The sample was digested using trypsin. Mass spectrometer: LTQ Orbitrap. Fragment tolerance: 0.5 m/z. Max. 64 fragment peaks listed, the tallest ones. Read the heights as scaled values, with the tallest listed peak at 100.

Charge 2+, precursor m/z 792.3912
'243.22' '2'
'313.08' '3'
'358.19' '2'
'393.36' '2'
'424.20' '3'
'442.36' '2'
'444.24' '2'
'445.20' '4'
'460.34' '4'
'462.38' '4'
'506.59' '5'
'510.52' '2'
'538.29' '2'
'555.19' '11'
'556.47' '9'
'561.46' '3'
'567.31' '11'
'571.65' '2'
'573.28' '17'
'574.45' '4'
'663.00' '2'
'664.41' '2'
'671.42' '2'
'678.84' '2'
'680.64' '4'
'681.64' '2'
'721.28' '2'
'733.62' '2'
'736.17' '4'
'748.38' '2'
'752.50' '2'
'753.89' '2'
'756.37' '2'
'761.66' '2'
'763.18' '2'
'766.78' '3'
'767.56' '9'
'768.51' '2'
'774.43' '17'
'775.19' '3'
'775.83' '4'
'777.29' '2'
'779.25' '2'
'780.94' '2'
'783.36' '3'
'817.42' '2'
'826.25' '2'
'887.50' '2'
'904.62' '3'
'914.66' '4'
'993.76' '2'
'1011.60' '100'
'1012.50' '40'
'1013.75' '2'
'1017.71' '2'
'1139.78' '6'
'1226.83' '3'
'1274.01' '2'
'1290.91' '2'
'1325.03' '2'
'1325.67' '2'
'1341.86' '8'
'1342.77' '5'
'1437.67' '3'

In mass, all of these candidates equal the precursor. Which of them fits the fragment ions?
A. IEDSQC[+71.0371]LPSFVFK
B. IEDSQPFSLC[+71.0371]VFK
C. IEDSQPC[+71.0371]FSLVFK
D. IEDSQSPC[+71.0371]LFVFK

Chosen: B (IEDSQPFSLC[+71.0371]VFK). The b and y ions that match come to 14 for A, 21 for B, 15 for C and 15 for D.

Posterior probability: 90%
Ions assigned: {"b3+": 358.19, "y3+": 393.36, "b4+": 445.20, "y8++": 506.59, "b5-H2O+": 555.19, "b5-NH3+": 556.47, "y4+": 567.31, "b5+": 573.28, "b5+ M+1": 574.45, "y11++": 671.42, "y5+": 680.64, "y5+ M+1": 681.64, "y12++": 736.17, "y6+": 767.56, "y6+ M+1": 768.51, "b7+": 817.42, "b8-NH3+": 887.50, "b8+": 904.62, "y7+": 914.66, "y8+": 1011.60, "y8+ M+1": 1012.50, "b9+": 1017.71, "y9+": 1139.78, "y10+": 1226.83, "b11+": 1290.91, "y11+": 1341.86, "y11+ M+1": 1342.77, "b12+": 1437.67}